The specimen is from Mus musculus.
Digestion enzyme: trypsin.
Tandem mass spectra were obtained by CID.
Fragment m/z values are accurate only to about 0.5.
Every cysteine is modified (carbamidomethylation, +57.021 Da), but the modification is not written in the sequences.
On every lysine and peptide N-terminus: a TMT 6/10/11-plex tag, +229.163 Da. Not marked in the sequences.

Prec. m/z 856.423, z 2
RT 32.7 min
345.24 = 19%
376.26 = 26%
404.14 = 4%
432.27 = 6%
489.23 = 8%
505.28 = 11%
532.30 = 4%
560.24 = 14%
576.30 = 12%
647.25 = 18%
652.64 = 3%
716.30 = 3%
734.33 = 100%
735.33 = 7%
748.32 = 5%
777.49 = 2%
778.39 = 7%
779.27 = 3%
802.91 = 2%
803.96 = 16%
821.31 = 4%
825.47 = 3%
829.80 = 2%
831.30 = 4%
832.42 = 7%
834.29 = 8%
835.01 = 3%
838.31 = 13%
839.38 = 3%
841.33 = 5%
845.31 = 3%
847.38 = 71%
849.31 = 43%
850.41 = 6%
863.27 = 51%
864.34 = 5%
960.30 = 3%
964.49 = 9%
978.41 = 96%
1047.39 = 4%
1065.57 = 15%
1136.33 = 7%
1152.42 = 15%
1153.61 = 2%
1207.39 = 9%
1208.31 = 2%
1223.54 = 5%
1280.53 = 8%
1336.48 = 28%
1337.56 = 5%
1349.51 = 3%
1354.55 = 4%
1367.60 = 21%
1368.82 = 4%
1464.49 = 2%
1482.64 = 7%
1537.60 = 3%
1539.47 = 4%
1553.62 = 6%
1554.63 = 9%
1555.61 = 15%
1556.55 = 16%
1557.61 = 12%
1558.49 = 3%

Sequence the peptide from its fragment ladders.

For precursor m/z 856.423 and charge 2+: neutral mass 1710.831 Da.

y ladder, read from the C-terminal end, beginning with water plus a proton (19.018):
y1 376.26: +357.24 = K(+229.16)
y2 505.28: +129.02 = E
y3 576.30: +71.02 = A
y5 734.33: +158.03 = a mass that would fit A + S, or G + T
y6 849.31: +114.98 = D
y7 964.49: +115.18 = D
y8 1065.57: +101.08 = T
y9 1152.42: +86.85 = S
y10 1223.54: +71.12 = A
y11 1280.53: +56.99 = G
y12 1367.60: +87.07 = S
Subtract the last y ion from the whole peptide (MH+): 344.24 = D with the terminal +229.16

b series | from N-terminus | start H+ (1.007):
b1 345.24: +344.23 = D with the terminal +229.16
b2 432.27: +87.03 = S
b3 489.23: +56.96 = G
b4 560.24: +71.01 = A
b6 748.32: +188.08 = a mass that would fit G + M, or S + T
b7 863.27: +114.95 = D
b8 978.41: +115.14 = D
b10 1136.33: +157.92 = a mass that would fit A + S, or G + T
b11 1207.39: +71.06 = A
b12 1336.48: +129.09 = E
Delta (MH+ - H2O - last b): 357.35 = K(+229.16)

Combined: DSGASTDD<157.92>AEK. These steps give only the mass of each gap.

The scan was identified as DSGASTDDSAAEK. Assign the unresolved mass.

Gap 157.92 -> SA (158.069)
Peptide mass: 1710.831 Da (calculated).

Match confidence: confident, 99%
Assigned peaks: b(1) = 345.24, y(1) = 376.26, a(2) = 404.14, b(2) = 432.27, b(3) = 489.23, y(2) = 505.28, a(4) = 532.30, b(4) = 560.24, y(3) = 576.30, b(5) or y(4) = 647.25, y(5)-H2O = 716.30, y(5) = 734.33, y(5) M+1 = 735.33, b(6) = 748.32, y(6)-H2O = 831.30, y(6)-NH3 = 832.42, b(7)-H2O = 845.31, p-H2O++ = 847.38, y(6) = 849.31, y(6) M+1 = 850.41, b(7) = 863.27, b(7) M+1 = 864.34, b(8)-H2O = 960.30, y(7) = 964.49, b(8) = 978.41, y(8) = 1065.57, b(10) = 1136.33, y(9) = 1152.42, y(9) M+1 = 1153.61, b(11) = 1207.39, b(11) M+1 = 1208.31, y(10) = 1223.54, y(11) = 1280.53, b(12) = 1336.48, b(12) M+1 = 1337.56, y(12)-H2O = 1349.51, y(12) = 1367.60